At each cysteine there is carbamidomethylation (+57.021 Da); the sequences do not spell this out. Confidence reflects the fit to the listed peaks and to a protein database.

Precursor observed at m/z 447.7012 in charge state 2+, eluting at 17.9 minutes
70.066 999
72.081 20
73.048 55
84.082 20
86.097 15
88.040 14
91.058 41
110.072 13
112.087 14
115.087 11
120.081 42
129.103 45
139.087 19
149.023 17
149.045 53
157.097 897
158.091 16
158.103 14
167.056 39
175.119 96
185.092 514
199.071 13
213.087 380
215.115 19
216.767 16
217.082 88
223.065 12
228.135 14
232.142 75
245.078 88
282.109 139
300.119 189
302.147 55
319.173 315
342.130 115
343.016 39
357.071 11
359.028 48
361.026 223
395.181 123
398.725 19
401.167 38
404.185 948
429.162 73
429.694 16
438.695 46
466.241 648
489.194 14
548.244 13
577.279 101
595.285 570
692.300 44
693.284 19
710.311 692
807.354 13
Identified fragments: 175.119 = y1 +R | 232.142 = y2 +G | 319.173 = y3 +S | 466.241 = y4 +F | 595.285 = y5 +E | 710.311 = y6 +D | 404.185 = y7 2+ +P | 185.092 = b2 +SP | 300.119 = b3 +D | 429.162 = b4 +E | 158.091 = y1-NH3 | 215.115 = y2-NH3 | 302.147 = y3-NH3 | 577.279 = y5-H2O | 692.300 = y6-H2O | 693.284 = y6-NH3 | 395.181 = y7-H2O 2+ | 282.109 = b3-H2O | 157.097 = a2 | 401.167 = a4 | 438.695 = parent-H2O 2+ | 213.087 = internal PD | 217.082 = internal DE-CO | 245.078 = internal DE | 342.130 = internal PDE | 70.066 = imm P | 88.040 = imm D | 112.087 = imm R-NH3 | 120.081 = imm F
Possible sequences:
#1 SPDEFSGR [secure]
Mods: none; Intensity explained: 90%; Bond coverage: 7 of 7

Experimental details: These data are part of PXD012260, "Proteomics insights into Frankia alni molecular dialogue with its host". Species of origin: Frankia alni ACN14a. Protein digestion was performed with trypsin. For these measurements the instrument was Q Exactive.